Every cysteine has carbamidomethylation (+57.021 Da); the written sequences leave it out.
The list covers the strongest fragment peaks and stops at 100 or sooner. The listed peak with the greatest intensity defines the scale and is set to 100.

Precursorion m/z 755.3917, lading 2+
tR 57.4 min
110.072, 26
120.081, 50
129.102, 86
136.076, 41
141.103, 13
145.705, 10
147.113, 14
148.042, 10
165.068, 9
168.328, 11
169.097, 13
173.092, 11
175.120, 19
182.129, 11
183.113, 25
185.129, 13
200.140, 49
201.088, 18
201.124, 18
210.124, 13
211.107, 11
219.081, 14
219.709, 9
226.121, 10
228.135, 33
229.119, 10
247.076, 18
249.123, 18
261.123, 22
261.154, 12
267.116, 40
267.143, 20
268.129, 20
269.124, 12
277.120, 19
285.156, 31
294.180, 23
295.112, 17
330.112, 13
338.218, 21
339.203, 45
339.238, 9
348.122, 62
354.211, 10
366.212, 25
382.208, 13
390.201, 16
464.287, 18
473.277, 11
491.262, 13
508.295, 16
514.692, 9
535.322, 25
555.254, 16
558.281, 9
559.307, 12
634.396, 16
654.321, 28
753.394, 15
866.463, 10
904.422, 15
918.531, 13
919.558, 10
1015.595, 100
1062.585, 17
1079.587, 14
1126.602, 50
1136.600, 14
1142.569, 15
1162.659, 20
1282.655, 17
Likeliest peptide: AEM[Oxidation]FPGNIVAGIFK (confidence 99%)
Molecular formula: C70H108N16O19S
Calculated mass: 1508.7697 Da
Matched intensity: 34%
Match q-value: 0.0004
Taxon: Anaerostipes caccae
Observed mass: 1508.769 Da
Fragment annotation:
immonium F	120.081
y1-H2O	129.102
y1	147.113
a2	173.092
b2	201.088
int(PGN)	269.124
y2	294.180
b3-H2O	330.112
b3	348.122
int(PGNI)	382.208
y4	464.287
y10++	508.295
y5	535.322
y6	634.396
y9	918.531
y10	1015.595
y11	1162.659
Probably mixed in: QVGVPYIVVFM[Oxidation]NK (2+), giving b2 228.135, y2 261.154, b3 285.156, y4 555.254, y6 753.394, y9 1126.602

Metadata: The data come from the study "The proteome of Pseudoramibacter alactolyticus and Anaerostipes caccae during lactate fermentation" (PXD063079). Organisms in this study: Anaerostipes caccae and Pseudoramibacter alactolyticus. Sample details: material: cells; time: mid-exponential phase. Peptides were produced with trypsin as the protease. Note that the data were acquired on Q Exactive with HCD fragmentation.